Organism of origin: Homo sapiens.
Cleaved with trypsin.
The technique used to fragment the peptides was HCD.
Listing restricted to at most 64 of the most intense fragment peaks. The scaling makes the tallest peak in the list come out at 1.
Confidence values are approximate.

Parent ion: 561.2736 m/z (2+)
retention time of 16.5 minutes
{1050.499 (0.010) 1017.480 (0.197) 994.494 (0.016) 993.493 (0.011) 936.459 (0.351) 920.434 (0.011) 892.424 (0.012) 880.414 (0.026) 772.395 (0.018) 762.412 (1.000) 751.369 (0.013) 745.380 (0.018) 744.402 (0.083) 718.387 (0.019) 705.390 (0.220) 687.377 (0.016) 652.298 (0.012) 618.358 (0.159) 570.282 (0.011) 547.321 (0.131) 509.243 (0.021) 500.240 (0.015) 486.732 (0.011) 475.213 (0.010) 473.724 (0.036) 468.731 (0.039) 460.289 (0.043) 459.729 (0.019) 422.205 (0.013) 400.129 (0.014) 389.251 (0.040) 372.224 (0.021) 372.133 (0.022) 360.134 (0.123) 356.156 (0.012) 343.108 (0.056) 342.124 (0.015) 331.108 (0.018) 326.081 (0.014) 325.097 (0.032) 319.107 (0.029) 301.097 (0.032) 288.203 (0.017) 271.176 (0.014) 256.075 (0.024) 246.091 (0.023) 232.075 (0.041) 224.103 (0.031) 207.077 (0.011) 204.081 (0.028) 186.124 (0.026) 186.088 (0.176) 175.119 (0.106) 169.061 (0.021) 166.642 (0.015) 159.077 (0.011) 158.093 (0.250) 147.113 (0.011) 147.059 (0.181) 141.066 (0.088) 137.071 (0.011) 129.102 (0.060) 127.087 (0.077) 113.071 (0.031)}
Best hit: [Carbamyl]-NAMGSASATIR, probability 99%
Mods: carbamylation on the N-terminus
Formula: C43H76N16O17S
Mass error: +2.8 ppm
Cleavages seen: 8 of 10
Protein: Titin (TTN, Q8WZ42)
Position in protein: 27876-27886
Residues whose order the peaks leave open: N1-M3
Fragment annotation: 175.119 = y1, 288.203 = y2, 389.251 = y3, 460.289 = y4, 547.321 = y5, 618.358 = y6, 705.390 = y7, 762.412 = y8, 360.134 = b3, 158.093 = y1-NH3, 271.176 = y2-NH3, 372.224 = y3-NH3, 687.377 = y7-H2O, 744.402 = y8-H2O, 745.380 = y8-NH3, 342.124 = b3-H2O, 343.108 = b3-NH3, 400.129 = b4-NH3, 141.066 = int SA-H2O, 159.077 = int SA